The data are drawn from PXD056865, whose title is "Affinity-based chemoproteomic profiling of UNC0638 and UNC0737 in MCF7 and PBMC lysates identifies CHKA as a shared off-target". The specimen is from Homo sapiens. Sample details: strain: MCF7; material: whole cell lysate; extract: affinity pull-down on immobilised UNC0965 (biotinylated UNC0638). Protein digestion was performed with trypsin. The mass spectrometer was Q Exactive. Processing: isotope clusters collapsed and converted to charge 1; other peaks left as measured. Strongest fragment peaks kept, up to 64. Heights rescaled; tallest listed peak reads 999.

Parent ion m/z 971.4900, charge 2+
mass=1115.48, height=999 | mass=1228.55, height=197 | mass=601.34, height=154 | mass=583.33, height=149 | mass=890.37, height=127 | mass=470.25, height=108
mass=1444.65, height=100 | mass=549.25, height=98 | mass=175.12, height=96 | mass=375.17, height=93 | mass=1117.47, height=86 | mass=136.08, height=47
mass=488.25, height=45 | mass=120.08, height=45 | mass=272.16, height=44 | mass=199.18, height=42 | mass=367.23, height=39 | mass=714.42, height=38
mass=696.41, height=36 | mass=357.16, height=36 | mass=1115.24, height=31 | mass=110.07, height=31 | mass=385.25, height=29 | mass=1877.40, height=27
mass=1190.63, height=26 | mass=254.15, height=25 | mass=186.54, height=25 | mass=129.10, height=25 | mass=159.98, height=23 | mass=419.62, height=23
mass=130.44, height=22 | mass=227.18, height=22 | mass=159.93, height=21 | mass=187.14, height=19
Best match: LLSALCILPQPEDMNER [99%]
Modified residues: none
Mass error: -2.3 ppm
Intensity explained: 78%
Cleavages seen: 9 of 16
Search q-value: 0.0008
From protein: Protein diaphanous homolog 1 (DIAPH1, O60610)
Residues: 262-278
Neutral mass: 1940.965 Da
Fragment ions:
mass=1115.48, height=999 <y9> | mass=1228.55, height=197 <y10> | mass=601.34, height=154 <b6> | mass=583.33, height=149 <b6-H2O> | mass=890.37, height=127 <y7> | mass=470.25, height=108 <?>
mass=1444.65, height=100 <y12> | mass=549.25, height=98 <y4> | mass=175.12, height=96 <y1> | mass=375.17, height=93 <internal SALC> | mass=1117.47, height=86 <?> | mass=136.08, height=47 <?>
mass=488.25, height=45 <?> | mass=120.08, height=45 <?> | mass=272.16, height=44 <internal LSA> | mass=199.18, height=42 <a2> | mass=367.23, height=39 <b4-H2O> | mass=714.42, height=38 <b7>
mass=696.41, height=36 <b7-H2O> | mass=357.16, height=36 <?> | mass=1115.24, height=31 <?> | mass=110.07, height=31 <?> | mass=385.25, height=29 <b4> | mass=1877.40, height=27 <?>
mass=1190.63, height=26 <?> | mass=254.15, height=25 <internal LSA-H2O> | mass=186.54, height=25 <?> | mass=129.10, height=25 <?> | mass=159.98, height=23 <?> | mass=419.62, height=23 <?>
mass=130.44, height=22 <?> | mass=227.18, height=22 <b2> | mass=159.93, height=21 <?> | mass=187.14, height=19 <?>